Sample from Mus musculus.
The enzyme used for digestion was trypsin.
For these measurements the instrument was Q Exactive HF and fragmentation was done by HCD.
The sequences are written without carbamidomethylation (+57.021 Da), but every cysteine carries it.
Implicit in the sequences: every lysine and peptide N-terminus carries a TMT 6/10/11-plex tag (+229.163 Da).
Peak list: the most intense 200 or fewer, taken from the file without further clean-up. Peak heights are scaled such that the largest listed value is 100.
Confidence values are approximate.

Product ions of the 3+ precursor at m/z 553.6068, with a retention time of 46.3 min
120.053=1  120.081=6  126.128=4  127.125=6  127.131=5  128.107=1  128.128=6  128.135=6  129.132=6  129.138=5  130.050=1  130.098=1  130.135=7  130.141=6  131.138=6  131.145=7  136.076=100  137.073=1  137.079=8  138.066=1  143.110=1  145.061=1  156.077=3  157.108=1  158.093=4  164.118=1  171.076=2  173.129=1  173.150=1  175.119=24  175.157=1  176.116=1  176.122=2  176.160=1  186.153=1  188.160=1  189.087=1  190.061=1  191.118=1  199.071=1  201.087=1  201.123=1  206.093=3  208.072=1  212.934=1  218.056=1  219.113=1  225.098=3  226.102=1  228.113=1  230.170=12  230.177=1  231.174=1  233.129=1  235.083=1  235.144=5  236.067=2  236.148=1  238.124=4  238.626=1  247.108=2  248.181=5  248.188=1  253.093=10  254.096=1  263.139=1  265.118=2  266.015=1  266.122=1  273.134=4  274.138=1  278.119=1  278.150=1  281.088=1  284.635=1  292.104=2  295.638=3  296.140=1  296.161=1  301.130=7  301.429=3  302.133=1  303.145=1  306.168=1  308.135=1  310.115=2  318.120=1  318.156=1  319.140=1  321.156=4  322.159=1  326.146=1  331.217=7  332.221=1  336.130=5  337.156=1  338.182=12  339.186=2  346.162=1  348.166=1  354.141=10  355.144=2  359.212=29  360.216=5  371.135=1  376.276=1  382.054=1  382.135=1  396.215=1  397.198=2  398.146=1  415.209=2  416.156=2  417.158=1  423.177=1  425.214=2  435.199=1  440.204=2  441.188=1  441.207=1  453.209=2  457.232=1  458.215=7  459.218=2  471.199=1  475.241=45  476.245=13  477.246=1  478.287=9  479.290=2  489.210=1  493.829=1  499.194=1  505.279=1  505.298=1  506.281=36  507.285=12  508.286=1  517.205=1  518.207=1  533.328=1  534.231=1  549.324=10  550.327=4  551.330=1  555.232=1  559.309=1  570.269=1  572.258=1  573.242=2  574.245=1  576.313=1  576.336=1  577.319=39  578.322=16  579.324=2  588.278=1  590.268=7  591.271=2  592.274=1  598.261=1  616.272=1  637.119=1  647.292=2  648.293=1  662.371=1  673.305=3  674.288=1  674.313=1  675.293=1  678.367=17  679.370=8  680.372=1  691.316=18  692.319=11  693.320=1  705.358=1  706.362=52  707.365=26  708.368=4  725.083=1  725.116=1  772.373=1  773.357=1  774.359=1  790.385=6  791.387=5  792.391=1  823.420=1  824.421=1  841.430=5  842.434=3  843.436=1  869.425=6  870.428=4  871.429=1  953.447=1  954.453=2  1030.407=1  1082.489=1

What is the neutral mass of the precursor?
It is 1657.799 Da, since (m/z − 1.00728) × 3 gives that value.

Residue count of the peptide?
11 residues in total.

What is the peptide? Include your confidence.
EFAEYVTN[Deamidated]HYR
Confidence: 0.99

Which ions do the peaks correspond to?
120.081 → F immonium
126.128 → tag reporter
127.125 → tag reporter
127.131 → tag reporter
128.128 → tag reporter
128.135 → tag reporter
129.132 → tag reporter
129.138 → tag reporter
130.135 → tag reporter
130.141 → tag reporter
131.138 → tag reporter
131.145 → tag reporter
136.076 → Y immonium
137.079 → Y immonium 13C
157.108 → y1-H2O
158.093 → y1-NH3
173.129 → int VT-CO
175.119 → y1
176.122 → y1 13C
191.118 → int FA-CO
201.087 → int AE
201.123 → int VT
219.113 → int FA
225.098 → int N[Deamidated]H-CO
226.102 → int N[Deamidated]H-CO 13C
230.170 → whole tag
231.174 → whole tag 13C
235.144 → int YV-CO
236.148 → int YV-CO 13C
238.124 → y3^2+
238.626 → y3^2+ 13C
253.093 → int N[Deamidated]H
254.096 → int N[Deamidated]H 13C
263.139 → int YV
273.134 → int HY-CO
274.138 → int HY-CO 13C
295.638 → y4^2+
296.140 → y4^2+ 13C
301.130 → int HY
302.133 → int HY 13C
321.156 → y2-NH3
322.159 → y2-NH3 13C
331.217 → a1
332.221 → a1 13C
336.130 → int TN[Deamidated]H-H2O
337.156 → y5-H2O^2+
338.182 → y2
339.186 → y2 13C
346.162 → y5^2+
354.141 → int TN[Deamidated]H
355.144 → int TN[Deamidated]H 13C
359.212 → b1
360.216 → b1 13C
416.156 → int N[Deamidated]HY
417.158 → int N[Deamidated]HY 13C
453.209 → int VTN[Deamidated]H
457.232 → y3-H2O
458.215 → y3-NH3
459.218 → y3-NH3 13C
475.241 → y3
476.245 → y3 13C
477.246 → y3 13C2
478.287 → a2
479.290 → a2 13C
506.281 → b2
507.285 → b2 13C
508.286 → b2 13C2
517.205 → int TN[Deamidated]HY
518.207 → int TN[Deamidated]HY 13C
549.324 → a3
550.327 → a3 13C
551.330 → a3 13C2
559.309 → b3-H2O
572.258 → y4-H2O
573.242 → y4-NH3
574.245 → y4-NH3 13C
577.319 → b3
578.322 → b3 13C
579.324 → b3 13C2
590.268 → y4
591.271 → y4 13C
592.274 → y4 13C2
673.305 → y5-H2O
674.288 → y5-NH3
674.313 → y5-H2O 13C
675.293 → y5-NH3 13C
678.367 → a4
679.370 → a4 13C
680.372 → a4 13C2
691.316 → y5
692.319 → y5 13C
693.320 → y5 13C2
706.362 → b4
707.365 → b4 13C
708.368 → b4 13C2
772.373 → y6-H2O
773.357 → y6-NH3
774.359 → y6-NH3 13C
790.385 → y6
791.387 → y6 13C
792.391 → y6 13C2
841.430 → a5
842.434 → a5 13C
843.436 → a5 13C2
869.425 → b5
870.428 → b5 13C
871.429 → b5 13C2
953.447 → y7
1082.489 → y8

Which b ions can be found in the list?
b1, b2, b3, b4 and b5.